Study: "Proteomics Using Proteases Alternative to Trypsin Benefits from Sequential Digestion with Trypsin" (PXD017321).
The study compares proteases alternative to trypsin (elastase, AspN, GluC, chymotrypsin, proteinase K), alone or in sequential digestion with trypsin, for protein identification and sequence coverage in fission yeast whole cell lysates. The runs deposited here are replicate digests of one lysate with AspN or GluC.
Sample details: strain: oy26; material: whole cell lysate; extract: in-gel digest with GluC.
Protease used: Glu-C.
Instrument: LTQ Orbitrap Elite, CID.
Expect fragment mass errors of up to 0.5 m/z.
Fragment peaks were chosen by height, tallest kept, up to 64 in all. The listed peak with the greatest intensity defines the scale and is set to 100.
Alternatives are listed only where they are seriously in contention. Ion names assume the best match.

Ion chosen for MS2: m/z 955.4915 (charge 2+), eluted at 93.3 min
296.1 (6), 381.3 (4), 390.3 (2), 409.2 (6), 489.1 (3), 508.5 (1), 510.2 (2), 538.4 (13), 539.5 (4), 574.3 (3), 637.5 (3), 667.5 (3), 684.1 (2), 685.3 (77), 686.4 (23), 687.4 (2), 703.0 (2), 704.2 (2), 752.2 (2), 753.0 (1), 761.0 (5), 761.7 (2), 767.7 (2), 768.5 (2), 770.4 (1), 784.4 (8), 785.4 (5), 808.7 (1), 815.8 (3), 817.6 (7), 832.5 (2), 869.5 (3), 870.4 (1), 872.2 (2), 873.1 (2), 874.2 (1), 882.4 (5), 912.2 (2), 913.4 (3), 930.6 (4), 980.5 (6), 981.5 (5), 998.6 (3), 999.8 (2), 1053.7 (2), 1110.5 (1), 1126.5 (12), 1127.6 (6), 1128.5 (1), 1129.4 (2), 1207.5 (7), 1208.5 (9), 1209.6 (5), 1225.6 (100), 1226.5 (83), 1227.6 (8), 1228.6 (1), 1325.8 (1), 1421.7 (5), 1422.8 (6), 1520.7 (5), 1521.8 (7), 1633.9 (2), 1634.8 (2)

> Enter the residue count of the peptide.
It has 17 residues.

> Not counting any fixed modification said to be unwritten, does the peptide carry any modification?
No, there is none to report.

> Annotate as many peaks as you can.
489.1 = y4; 685.3 = y6 +PV; 784.4 = y7 +V; 980.5 = y9 +PV; 930.6 = b8; 1126.5 = b10 +PV; 1225.6 = b11 +V; 1421.7 = b13 +PV; 1520.7 = b14 +V; 761.0 = b14 2+; 1633.9 = b15 +I; 667.5 = y6-H2O; 912.2 = b8-H2O; 913.4 = b8-NH3; 1207.5 = b11-H2O; 1208.5 = b11-NH3; 686.4 = y6 iso1; 1127.6 = b10 iso1; 1209.6 = b11-NH3 iso1; 1226.5 = b11 iso1; 1422.8 = b13 iso1; 1634.8 = b15 iso1

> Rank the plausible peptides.
NLETKNDDPVVPVVIEE [99%]

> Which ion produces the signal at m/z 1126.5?
What appears at m/z 1126.5 is b10, namely the first 10 residues (NLETKNDDPV), charge 1+.

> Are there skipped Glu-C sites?
The peptide has 2, after E3 and E16.